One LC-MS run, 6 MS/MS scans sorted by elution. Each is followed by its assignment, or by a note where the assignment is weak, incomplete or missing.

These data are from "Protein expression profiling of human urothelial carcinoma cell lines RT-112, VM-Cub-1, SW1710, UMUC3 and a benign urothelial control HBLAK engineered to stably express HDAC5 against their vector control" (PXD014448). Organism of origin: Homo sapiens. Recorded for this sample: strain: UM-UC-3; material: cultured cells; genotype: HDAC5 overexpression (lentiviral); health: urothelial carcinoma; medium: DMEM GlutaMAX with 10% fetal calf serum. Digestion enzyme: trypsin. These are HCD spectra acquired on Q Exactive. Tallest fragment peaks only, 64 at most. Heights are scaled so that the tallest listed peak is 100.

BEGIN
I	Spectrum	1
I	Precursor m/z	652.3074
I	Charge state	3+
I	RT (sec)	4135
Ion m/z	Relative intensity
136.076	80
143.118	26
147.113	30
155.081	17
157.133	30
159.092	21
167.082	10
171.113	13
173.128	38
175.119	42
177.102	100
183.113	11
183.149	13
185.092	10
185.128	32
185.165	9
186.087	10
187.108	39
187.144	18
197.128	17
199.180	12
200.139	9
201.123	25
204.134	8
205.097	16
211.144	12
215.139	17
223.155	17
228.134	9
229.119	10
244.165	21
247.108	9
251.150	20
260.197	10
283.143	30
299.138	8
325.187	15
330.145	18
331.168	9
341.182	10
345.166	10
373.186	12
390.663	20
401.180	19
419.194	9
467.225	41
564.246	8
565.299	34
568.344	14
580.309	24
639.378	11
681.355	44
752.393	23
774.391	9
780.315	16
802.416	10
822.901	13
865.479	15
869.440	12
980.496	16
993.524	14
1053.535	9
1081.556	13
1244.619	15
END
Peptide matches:
1. [Acetyl]-GFPGYM[Oxidation]YTDLATIYER - 0.85
2. none of these - 0.15
Modifications: acetylation on the N-terminus and oxidation on M6 | Error: +9.5 ppm | Explained intensity: 28% | Bonds covered: 11 of 15
Fragment matches: imm Y 136.076 | y1 175.119 | b2 247.108 | y5 2+ 341.182 | a4 373.186 | b4 401.180 | y3 467.225 | b5 564.246 | y4 580.309 | y5 681.355 | y6 752.393 | y7 865.479 | y9 1081.556 | y10 1244.619

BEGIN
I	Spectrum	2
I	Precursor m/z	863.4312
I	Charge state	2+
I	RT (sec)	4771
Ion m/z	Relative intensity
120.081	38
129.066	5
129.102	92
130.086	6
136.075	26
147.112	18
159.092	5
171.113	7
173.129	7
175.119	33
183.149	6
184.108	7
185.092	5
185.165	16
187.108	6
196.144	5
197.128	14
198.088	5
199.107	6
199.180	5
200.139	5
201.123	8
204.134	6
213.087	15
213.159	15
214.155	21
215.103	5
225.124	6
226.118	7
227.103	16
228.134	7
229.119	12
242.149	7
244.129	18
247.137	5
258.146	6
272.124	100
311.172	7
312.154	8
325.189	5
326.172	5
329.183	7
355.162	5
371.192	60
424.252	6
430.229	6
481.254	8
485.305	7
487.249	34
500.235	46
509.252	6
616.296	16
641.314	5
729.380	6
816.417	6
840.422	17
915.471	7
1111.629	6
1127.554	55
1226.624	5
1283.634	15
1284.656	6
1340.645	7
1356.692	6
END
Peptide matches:
1. [Carbamidomethyl]-VDVEVPDVSLEGPEGK - 0.75
2. none of these - 0.25
Fragment matches: a1 129.102 | y1-NH3 130.086 | y1 147.112 | int(SL-CO) 173.129 | int(PD-CO) 185.092 | y2-NH3 187.108 | int(VP) 197.128 | int(PE-CO) 199.107 | int(SL) 201.123 | y2 204.134 | int(PD) 213.087 | int(DV) 215.103 | int(PE) 227.103 | int(VE) 229.119 | a2 244.129 | b2 272.124 | int(VPD) 312.154 | int(EVP) 326.172 | b3 371.192 | y4 430.229 | y5 487.249 | b4 500.235 | y6 616.296 | int(PDVSLE) 641.314 | y7 729.380 | y9 915.471 | y11 1127.554 | y12 1226.624

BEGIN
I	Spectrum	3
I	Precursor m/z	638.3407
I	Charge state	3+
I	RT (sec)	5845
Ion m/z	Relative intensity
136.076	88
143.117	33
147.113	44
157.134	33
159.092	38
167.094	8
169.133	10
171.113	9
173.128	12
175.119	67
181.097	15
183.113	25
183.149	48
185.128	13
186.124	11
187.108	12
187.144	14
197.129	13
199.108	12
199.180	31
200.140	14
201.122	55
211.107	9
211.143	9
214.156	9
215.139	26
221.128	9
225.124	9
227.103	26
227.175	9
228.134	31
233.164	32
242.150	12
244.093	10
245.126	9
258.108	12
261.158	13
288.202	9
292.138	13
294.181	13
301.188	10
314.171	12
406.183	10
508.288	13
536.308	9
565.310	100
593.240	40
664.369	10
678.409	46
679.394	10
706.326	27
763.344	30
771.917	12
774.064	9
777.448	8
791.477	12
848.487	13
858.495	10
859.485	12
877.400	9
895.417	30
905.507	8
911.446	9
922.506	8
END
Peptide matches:
1. [Carbamidomethyl]-NPHPSSAFLNLIGFVSR - 0.30
2. NPH[Carbamidomethyl]PSSAFLNLIGFVSR - 0.05
3. none of these - 0.65
The fragments leave the site open.
Fragment matches (top candidate): y1 175.119 | y2-NH3 245.126 | b3 406.183 | y4 508.288 | y5 565.310 | y7 791.477 | b8-H2O 877.400

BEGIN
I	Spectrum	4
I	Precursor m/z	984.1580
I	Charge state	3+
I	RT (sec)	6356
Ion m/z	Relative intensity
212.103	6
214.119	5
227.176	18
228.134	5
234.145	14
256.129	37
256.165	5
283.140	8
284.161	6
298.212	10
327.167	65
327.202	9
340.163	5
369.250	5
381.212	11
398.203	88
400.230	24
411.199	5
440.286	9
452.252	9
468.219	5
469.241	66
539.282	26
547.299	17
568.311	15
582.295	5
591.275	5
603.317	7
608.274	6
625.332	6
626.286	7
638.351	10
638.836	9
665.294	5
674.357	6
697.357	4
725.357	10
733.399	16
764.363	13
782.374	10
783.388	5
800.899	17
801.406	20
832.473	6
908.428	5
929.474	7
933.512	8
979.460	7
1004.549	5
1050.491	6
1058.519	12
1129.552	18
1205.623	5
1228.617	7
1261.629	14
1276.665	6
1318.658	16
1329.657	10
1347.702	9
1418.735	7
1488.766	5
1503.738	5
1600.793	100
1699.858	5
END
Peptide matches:
1. SHFAKHLNEGNQYLFRVAAENQYGR with an M+1 precursor - 0.50
2. none of these - 0.50
Fragment matches: y10 2+ 582.295 | y8 908.428

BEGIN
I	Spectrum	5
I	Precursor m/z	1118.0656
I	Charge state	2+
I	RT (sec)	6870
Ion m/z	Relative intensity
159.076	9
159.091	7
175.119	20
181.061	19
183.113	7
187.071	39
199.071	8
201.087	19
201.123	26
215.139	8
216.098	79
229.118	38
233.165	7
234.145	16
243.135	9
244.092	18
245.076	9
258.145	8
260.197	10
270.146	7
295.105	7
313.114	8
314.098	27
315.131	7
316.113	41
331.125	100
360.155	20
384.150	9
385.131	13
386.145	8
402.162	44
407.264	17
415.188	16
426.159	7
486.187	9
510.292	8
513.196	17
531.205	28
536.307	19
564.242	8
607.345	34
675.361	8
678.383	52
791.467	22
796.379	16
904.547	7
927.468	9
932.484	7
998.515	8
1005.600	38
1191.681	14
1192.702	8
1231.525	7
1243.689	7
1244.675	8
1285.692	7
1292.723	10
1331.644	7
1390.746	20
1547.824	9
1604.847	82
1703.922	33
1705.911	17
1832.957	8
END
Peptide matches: no reliable match

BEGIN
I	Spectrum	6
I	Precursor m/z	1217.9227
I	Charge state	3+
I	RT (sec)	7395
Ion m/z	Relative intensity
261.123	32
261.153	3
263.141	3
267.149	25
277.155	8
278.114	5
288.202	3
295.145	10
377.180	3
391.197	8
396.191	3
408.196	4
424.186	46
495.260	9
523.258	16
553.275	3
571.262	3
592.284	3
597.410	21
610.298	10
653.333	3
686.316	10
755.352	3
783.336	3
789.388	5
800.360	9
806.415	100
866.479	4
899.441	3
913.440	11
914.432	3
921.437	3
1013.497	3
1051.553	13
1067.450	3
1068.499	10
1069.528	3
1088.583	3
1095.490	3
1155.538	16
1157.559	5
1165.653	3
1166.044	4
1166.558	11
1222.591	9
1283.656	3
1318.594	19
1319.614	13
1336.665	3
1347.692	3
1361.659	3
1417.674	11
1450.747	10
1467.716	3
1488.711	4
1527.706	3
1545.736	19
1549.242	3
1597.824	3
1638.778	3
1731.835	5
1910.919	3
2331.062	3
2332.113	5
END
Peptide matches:
1. FFPYYVYN[Deamidated]IIGGLDEEGKGAVYSFDPVGSYQR - 0.95
Modifications: deamidation on N8 | Error: +5.9 ppm | Explained intensity: 67% | Bonds covered: 17 of 31 | Protein's organism: Homo sapiens
Fragment matches: int(PY) 261.123 | int(YV) 263.141 | a2 267.149 | b2 295.145 | int(GAVY) 391.197 | int(PYY) 424.186 | int(PYYV) 523.258 | y4 553.275 | y5-H2O 592.284 | y5 610.298 | int(PYYVY) 686.316 | y7-NH3 789.388 | y7 806.415 | y8 921.437 | y9 1068.499 | b8 1095.490 | y10 1155.538 | y22 2+ 1166.044 | y23 2+ 1222.591 | y11 1318.594 | y25 2+ 1336.665 | b11-NH3 1361.659 | y12 1417.674 | y27 2+ 1467.716 | y13 1488.711 | y14-H2O 1527.706 | y14 1545.736 | y28 2+ 1549.242 | y22 2331.062